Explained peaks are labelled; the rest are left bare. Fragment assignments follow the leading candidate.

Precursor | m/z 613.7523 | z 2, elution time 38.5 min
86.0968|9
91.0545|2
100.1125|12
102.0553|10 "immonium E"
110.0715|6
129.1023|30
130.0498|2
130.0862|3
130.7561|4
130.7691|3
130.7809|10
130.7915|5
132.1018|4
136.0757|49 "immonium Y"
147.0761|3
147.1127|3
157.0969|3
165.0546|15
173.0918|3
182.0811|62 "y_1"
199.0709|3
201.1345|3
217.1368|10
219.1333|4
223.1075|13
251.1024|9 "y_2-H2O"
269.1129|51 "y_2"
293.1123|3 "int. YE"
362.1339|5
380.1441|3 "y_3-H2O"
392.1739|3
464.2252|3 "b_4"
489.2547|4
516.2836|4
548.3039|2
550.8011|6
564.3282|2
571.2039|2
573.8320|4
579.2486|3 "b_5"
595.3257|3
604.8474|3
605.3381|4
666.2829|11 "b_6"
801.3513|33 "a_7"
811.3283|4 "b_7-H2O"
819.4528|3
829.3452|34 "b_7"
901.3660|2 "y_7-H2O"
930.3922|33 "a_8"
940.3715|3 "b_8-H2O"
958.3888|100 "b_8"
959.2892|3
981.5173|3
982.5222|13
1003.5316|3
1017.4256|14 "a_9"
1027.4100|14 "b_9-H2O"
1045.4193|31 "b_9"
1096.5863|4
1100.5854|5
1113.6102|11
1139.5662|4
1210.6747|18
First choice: GSYRDSYESY, very high
PTMs: none
Molecular formula: C53H71N13O21
Calculated monoisotopic mass: 1225.4887 Da
Observed mass: 1225.490 Da
Residues whose order the peaks leave open: G1-R4

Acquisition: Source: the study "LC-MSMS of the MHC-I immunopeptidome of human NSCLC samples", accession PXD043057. The sample is from Homo sapiens. Sample details: material: lung tumor tissue; clinical group: non-small cell lung carcinoma; extract: MHC class I immunoprecipitation (W6/32), eluted peptides. Note that the peptides were measured with no protease digestion. Spectra were acquired on orbitrap.